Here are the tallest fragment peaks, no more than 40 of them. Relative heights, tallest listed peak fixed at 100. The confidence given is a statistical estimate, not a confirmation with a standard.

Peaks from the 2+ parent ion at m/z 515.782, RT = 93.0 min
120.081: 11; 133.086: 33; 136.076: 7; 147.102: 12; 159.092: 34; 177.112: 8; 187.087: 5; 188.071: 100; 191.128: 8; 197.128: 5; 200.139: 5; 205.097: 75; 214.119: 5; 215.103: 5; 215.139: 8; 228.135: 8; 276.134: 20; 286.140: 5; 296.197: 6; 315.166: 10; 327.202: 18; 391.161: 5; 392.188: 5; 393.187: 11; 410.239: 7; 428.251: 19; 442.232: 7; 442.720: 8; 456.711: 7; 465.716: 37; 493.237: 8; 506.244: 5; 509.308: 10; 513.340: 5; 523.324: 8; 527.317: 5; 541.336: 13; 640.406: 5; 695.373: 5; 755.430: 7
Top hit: ITVNLVDAW (confident, 99%)
Mods: none
Elemental formula: C48H75N11O14
Matched intensity: 46%
Bonds covered: 6 of 8
From protein: WASH complex subunit 5 (WASHC5, Q12768)
Position in protein: 296-304
Neutral mass: 1029.549 Da
Order not fixed by the main ion series: I1-T2, V3-N4
Annotation:
Imm-W	159.092
y1-H2O	187.087
b2-H2O	197.128
y1	205.097
b2	215.139
y2	276.134
VDA internal	286.140
b3-H2O	296.197
TVN internal	315.166
VNL internal	327.202
y3	391.161
b4-H2O	410.239
b4	428.251
NLVD internal	442.232
a5	513.340
b5-H2O	523.324
b5	541.336
b6	640.406
b7	755.430

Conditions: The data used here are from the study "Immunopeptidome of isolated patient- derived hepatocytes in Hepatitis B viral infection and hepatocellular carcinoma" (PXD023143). The specimen is from Homo sapiens. Sample conditions: extract: HLA-I bound peptides (immunoprecipitation). These peptides were analyzed without prior protease digestion. Measured on Orbitrap Fusion Lumos (HCD).